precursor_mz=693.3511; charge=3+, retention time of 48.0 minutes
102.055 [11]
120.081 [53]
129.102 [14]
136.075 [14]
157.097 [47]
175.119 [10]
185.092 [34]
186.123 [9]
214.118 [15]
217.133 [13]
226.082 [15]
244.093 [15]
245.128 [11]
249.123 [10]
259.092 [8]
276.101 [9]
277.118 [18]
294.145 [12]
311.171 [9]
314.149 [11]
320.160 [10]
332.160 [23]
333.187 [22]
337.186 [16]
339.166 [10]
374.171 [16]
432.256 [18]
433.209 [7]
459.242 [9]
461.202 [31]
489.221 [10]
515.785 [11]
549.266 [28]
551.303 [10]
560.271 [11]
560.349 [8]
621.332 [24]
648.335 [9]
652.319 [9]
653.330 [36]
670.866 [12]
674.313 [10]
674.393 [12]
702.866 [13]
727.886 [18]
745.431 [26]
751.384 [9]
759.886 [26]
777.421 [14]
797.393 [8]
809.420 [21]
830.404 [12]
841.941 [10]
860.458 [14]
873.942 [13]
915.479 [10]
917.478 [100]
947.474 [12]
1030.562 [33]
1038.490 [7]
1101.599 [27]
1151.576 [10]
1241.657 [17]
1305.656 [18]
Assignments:
917.48: y9
120.08: imm(F)
157.10: a2
653.33: y13^2+
185.09: b2
1030.56: y10
461.20: b4
1101.60: y11
759.89: y15^2+
745.43: y7
621.33: y13-CH4SO^2+
332.16: b3
333.19: y3
809.42: y16^2+
1305.66: y13
432.26: y4
727.89: y15-CH4SO^2+
277.12: int FE
1241.66: y13-CH4SO
374.17: int PFE
214.12: int VN
244.09: int GDA
777.42: y16-CH4SO^2+
860.46: y8
217.13: int PF-CO
702.87: y14^2+
873.94: y17^2+
830.40: b8
947.47: y18^2+
670.87: y14-CH4SO^2+
674.39: y6
245.13: int PF
314.15: b3-H2O
560.27: b5
102.06: imm(E)
515.79: y10^2+
175.12: y1
551.30: y11^2+
841.94: y17-CH4SO^2+
915.48: y18-CH4SO^2+
674.31: b6
249.12: int FE-CO
459.24: y9^2+
276.10: int GM[Oxidation]A
186.12: int VN-CO
560.35: y5
433.21: a4
Rank 1: SPFEVNVGM[Oxidation]ALGDANKVSAR (prob. 0.99)
Formula: C88H144N26O30S
Mass error: +2.5 ppm
Share of listed intensity explained: 82%
Cleavages seen: 17 of 19
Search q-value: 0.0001
Species: Homo sapiens
Precursor neutral mass: 2077.031 Da

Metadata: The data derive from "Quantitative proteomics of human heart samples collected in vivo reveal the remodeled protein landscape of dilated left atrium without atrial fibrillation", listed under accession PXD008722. The sample under study is from Homo sapiens. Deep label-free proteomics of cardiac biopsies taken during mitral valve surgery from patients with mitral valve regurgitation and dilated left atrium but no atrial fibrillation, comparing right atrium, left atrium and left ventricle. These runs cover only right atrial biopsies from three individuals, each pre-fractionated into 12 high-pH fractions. Experimental condition: material: right atrium biopsy; clinical group: mitral valve regurgitation; fraction: 12. The proteins had been digested by trypsin. Precursors were fragmented using HCD; instrument: Q Exactive.